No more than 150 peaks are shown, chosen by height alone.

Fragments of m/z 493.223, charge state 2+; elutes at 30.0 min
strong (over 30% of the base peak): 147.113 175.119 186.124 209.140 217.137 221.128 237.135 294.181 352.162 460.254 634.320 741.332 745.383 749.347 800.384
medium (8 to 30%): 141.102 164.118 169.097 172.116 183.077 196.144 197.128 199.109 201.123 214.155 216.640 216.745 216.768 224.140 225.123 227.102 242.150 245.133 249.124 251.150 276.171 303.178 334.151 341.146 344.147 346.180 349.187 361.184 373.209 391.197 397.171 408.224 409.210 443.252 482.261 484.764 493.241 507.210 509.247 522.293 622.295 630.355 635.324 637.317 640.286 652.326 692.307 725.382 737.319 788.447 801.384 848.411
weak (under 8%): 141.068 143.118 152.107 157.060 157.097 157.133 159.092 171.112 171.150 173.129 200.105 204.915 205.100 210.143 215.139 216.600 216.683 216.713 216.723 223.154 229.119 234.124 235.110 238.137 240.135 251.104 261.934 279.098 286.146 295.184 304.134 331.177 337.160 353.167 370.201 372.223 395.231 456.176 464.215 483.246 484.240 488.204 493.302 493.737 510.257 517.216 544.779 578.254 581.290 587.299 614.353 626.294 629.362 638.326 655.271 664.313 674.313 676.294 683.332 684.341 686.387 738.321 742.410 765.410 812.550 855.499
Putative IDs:
1. TFDGFDQR 0.85
Formula: C43H60N12O15
Theoretical neutral mass: 984.4301 Da
Share of listed intensity explained: 9%
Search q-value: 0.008
From protein: Hyaluronan binding protein 4 (HABP4, A2VDN1)
Residues: 208-215
Observed mass: 984.431 Da
Stretches of unproven order: T1-F2, G4-D6
Peak assignments:
m/z 175.119: y1
m/z 221.128: a2
m/z 249.124: b2
m/z 303.178: y2
m/z 622.295: y5
m/z 737.319: y6
m/z 738.321: y6 iso1
Probable co-eluting peptide: AQHLHQLAADTFK [z=3] - y1 147.113, b2 200.105, y2 294.181, b3 337.160, y3 395.231, y4 510.257, y5 581.290, y7 765.410

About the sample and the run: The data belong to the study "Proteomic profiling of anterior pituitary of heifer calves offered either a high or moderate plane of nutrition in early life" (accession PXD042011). The sample comes from Bos taurus. Experimental condition: material: anterior pituitary; time: 21 weeks of age. Proteins were proteolysed with trypsin. Which instrument and fragmentation? Q Exactive HF and HCD.